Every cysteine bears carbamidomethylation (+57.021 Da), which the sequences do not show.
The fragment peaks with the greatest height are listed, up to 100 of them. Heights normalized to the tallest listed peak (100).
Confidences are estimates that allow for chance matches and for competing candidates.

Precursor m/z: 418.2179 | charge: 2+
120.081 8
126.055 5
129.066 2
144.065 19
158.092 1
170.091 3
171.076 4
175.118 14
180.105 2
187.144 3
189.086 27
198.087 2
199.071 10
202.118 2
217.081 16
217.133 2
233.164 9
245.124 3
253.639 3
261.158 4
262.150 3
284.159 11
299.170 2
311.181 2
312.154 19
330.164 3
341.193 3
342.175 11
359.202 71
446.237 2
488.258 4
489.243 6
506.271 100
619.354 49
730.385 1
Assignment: DTIFPSR (confidence 99%)
Modifications: none; Chemical formula: C37H58N10O12; Monoisotopic mass: 834.4236 Da; Mass error: -2.8 ppm; Bond coverage: 5 of 6; Protein match: Proline-rich protein 11 (PRR11, Q96HE9); Protein positions: 100-106; Measured neutral mass: 834.421 Da; Stretches of unproven order: D1-T2
Interpreted peaks: 506.271 is y4 | 359.202 is y3 | 619.354 is y5 | 189.086 is a2 | 312.154 is b3-H2O | 217.081 is b2 | 175.118 is y1 | 342.175 is y3-NH3 | 199.071 is b2-H2O | 233.164 is internal IF-CO | 120.081 is imm F | 489.243 is y4-NH3 | 261.158 is internal IF | 488.258 is y4-H2O | 341.193 is y3-H2O | 262.150 is y2 | 330.164 is b3 | 245.124 is y2-NH3 | 253.639 is y4^2 | 158.092 is y1-NH3

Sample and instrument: Derived from Homo sapiens. Enzymatic digestion was performed using trypsin. Which fragmentation method? HCD.